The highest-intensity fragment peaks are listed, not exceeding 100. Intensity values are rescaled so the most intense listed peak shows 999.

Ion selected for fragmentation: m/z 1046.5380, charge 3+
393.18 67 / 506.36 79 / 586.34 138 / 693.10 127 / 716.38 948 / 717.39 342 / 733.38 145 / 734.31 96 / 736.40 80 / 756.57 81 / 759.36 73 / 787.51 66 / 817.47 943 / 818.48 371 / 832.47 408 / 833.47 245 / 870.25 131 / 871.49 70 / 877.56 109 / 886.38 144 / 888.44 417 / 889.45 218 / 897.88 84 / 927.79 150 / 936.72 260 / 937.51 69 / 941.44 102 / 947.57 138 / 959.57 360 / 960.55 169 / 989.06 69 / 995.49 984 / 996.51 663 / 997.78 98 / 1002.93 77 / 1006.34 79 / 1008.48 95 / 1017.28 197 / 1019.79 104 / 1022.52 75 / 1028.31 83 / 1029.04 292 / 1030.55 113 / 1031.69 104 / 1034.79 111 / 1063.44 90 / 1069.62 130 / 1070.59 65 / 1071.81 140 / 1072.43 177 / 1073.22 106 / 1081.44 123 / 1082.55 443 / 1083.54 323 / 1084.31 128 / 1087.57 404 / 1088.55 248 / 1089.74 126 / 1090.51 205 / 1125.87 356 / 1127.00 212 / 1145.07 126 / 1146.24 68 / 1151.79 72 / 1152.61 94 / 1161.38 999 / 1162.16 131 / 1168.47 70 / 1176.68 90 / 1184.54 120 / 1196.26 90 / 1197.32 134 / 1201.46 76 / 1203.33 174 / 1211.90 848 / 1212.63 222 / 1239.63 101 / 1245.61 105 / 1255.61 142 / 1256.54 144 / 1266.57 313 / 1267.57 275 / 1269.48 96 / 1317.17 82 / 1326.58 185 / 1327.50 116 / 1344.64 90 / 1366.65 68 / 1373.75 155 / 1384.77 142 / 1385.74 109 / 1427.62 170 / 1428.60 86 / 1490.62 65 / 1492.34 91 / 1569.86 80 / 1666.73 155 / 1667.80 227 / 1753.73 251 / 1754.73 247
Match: [TMT6plex]-QEVFVYSPSPSSESPSLGAAATPIIMSR, confident, 99%
Formula: C136[13C]4H222N33[15N]O45S
Theoretical neutral mass: 3136.5954 Da
Explained intensity: 64%
Bond coverage: 16 of 27
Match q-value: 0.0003
Protein match: Rap1 GTPase-activating protein 2 (RAP1GAP2, Q684P5)
Protein's organism: Homo sapiens
Measured neutral mass: 3136.592 Da
Stretches of unproven order: Q1-V3, P8-S9, P10-E13, P15-L17, P23-I24, M26-R28
Peaks accounted for:
1161.38: b21++
995.49: b6+
716.38: y6+
817.47: y7+
1211.90: b22++
996.51: b6+ 13C
1082.55: b7+
888.44: y8+
832.47: b5+
1087.57: y11+
818.48: y7+ 13C
959.57: y9+
1125.87: b20++
717.39: y6+ 13C
1083.54: b7+ 13C
1266.57: b9+
1267.57: b9+ 13C
936.72: y19++
1753.73: b14+
1088.55: y11+ 13C
1754.73: b14+ 13C
833.47: b5+ 13C
889.45: y8+ 13C
1090.51: b19++
1203.33: y24++
960.55: y9+ 13C
1666.73: b13+
733.38: b4+
1384.77: y14+
586.34: b3+
693.10: y14++
1030.55: y10+
877.56: b14++
1385.74: y14+ 13C
736.40: y15++
506.36: y4+
1366.65: y14-H2O+
393.18: y3+

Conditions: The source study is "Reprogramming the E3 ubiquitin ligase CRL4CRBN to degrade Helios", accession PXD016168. Derived from Homo sapiens. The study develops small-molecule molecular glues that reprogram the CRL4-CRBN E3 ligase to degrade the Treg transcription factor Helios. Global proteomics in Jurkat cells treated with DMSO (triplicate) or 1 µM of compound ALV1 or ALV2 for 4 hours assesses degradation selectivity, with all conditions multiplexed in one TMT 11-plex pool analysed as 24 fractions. Sample conditions: run type: fraction series; strain: Jurkat; material: cells; health: T-cell acute lymphoblastic leukemia cell line; time: 4 hours; tmt channels: vehicle (DMSO) x3, ALV1 1 µM, ALV2 1 µM; fraction: 5. The peptides result from digestion with trypsin. MS2 spectra: CID, acquired on Orbitrap Fusion Lumos. Fragment tolerance: 0.5 m/z.